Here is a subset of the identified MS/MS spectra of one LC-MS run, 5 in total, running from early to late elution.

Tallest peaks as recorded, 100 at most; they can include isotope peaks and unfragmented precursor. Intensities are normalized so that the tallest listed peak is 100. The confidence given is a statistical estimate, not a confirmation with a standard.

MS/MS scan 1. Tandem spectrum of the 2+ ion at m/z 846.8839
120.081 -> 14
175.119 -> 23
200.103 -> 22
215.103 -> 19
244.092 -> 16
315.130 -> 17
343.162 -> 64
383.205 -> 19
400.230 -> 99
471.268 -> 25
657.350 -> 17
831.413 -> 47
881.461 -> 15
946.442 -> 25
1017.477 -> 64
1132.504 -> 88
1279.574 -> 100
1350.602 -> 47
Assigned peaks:
175.119	y1 +R
400.230	y3 +PQ
471.268	y4 +A
657.350	y5 +W
831.413	y7 +SS
946.442	y8 +D
1017.477	y9 +A
1132.504	y10 +D
1279.574	y11 +F
1350.602	y12 +A
215.103	b2 +VD
343.162	b3 +Q
383.205	y3-NH3
200.103	internal-QA
244.092	internal-DQ
315.130	internal-DQA
120.081	imm. F
Candidate sequences:
1) VDQAFDADSSWAPQR (0.99)
Bond coverage: 11 of 14
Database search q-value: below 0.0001

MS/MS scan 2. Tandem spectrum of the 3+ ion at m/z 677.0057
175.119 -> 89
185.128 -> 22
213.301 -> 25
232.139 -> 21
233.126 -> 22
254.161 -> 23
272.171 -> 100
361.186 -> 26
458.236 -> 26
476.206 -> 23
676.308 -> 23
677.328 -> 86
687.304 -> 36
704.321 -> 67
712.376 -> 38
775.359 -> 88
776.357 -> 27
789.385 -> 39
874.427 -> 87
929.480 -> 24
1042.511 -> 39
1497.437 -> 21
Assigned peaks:
175.119	y1 +R
232.139	y2 +G
361.186	y3 +E
476.206	y4 +D
704.321	y6 +LD
775.359	y7 +A
874.427	y8 +V
1042.511	b10
687.304	y6-NH3
185.128	internal-AI
776.357	y7 13C
Candidate sequences:
1) QYVDHTGAVAIVALDDEGR (0.90)
Bond coverage: 8 of 18
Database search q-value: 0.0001

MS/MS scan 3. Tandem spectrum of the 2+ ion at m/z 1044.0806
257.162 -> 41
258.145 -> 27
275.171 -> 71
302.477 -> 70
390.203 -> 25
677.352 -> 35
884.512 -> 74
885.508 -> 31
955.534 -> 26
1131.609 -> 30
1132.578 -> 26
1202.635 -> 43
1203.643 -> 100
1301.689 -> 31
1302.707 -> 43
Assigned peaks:
275.171	y2 +QK
390.203	y3 +D
677.352	y6 +STV
1131.609	y10
1202.635	y11 +A
1301.689	y12 +V
884.512	b8
955.534	b9 +A
257.162	y2-H2O
258.145	y2-NH3
885.508	b8 13C
1203.643	y11 13C
Candidate sequences:
1) KLTAEELVALNVQSTVDQK via the M+1 peak (0.85)
Bond coverage: 6 of 18

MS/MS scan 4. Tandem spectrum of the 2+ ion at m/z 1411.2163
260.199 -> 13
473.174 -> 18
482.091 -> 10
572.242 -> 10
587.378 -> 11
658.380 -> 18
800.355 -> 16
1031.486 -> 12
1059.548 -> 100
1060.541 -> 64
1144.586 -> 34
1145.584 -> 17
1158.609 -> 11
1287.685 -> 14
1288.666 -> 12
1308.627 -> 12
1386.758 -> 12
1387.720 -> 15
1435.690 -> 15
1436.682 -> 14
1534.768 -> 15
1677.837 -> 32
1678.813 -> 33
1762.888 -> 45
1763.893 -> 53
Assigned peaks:
260.199	y2 +IK
587.378	y5 +VVE
1059.548	y9
1158.609	y10 +V
1677.837	y14
658.380	b6
1031.486	b9 +EDE
1144.586	b10 +I
1435.690	b12 +YQ
1534.768	b13 +V
1762.888	b15 +EV
473.174	internal-PMED
572.242	internal-PMEDV
1145.584	b10 13C
1436.682	b12 13C
1763.893	b15 13C
Candidate sequences:
1) KSTLEVEDEIYQVEVPMEDVVEIK (0.90)
Bond coverage: 9 of 23
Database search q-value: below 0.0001

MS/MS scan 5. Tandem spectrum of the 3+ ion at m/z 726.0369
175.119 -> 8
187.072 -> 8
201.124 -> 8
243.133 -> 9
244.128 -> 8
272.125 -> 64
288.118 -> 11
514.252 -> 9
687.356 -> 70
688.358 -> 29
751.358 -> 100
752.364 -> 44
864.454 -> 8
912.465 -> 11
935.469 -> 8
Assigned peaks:
175.119	y1 +R
751.358	y6
864.454	y7 +L
935.469	y8 +A
272.125	b3 +DGV
514.252	b5 +IE
912.465	b9
687.356	y6-CH4SO
244.128	a3
187.072	internal-EG
201.124	internal-IS
243.133	internal-IE
288.118	internal-SEA
688.358	y6-CH4SO 13C
752.364	y6 13C
Candidate sequences:
1) DGVIEIEGVISEALPNAM[Oxidation]FR (0.90)
Bond coverage: 7 of 19
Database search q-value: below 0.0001
Source protein: Translation initiation factor IF-1 (infA, A0ACD4B4R9)

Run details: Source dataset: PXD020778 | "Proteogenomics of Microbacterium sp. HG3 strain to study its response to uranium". The sample comes from Microbacterium sp. Sample conditions: strain: HG3. Proteins were digested with trypsin. Recorded on Q Exactive HF.